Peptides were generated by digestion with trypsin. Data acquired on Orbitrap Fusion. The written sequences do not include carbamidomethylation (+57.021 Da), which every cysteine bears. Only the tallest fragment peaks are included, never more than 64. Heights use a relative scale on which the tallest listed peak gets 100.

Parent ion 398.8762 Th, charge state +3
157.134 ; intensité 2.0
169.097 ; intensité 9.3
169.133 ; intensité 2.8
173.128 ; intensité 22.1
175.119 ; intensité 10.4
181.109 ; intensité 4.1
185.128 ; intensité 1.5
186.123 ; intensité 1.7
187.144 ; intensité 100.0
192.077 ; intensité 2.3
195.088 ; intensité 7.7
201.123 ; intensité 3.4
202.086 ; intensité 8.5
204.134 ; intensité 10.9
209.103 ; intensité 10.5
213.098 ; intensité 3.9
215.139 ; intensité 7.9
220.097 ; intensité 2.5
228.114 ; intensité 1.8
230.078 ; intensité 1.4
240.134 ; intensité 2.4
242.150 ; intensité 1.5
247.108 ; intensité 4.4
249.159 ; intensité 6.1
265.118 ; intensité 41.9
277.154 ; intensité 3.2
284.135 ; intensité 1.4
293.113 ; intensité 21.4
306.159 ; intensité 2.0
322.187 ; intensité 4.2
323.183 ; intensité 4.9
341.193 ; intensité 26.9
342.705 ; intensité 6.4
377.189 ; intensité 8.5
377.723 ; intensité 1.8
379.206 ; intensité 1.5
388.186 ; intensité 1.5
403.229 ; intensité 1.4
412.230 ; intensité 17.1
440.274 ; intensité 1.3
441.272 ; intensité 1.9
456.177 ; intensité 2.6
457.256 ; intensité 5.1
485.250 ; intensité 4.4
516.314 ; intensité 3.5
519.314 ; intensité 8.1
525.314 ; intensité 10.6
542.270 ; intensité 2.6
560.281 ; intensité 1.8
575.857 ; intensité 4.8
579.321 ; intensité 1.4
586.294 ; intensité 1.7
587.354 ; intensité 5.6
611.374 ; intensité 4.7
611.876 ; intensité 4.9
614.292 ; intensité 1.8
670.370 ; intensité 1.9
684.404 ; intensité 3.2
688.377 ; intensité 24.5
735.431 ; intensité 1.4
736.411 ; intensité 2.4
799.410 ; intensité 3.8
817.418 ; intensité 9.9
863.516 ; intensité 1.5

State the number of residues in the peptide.
10 residues in total.

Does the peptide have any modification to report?
No reportable modification.

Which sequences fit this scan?
TIYEYLAHGK (very strong, 99%)

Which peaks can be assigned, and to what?
y2 at 204.134 | y3 at 341.193 | y4 at 412.230 | y5 at 525.314 | y6 at 688.377 | y7 at 817.418 | b2 at 215.139 | y2-H2O at 186.123 | y3-H2O at 323.183 | y7-H2O at 799.410 | a2 at 187.144 | int LA-CO at 157.134 | int AH-CO at 181.109 | int LA at 185.128 | int HG at 195.088 | int AH at 209.103 | int IY-CO at 249.159 | int YE-CO at 265.118 | int IY at 277.154 | int YE at 293.113 | int LAH at 322.187 | int LAHG at 379.206 | int YEY at 456.177 | int YLAH at 485.250
Probably mixed in: IPALLDR (2+), giving y1 at 175.119 | y3 at 403.229 | y4 at 516.314 | y5 at 587.354 | y6 at 684.404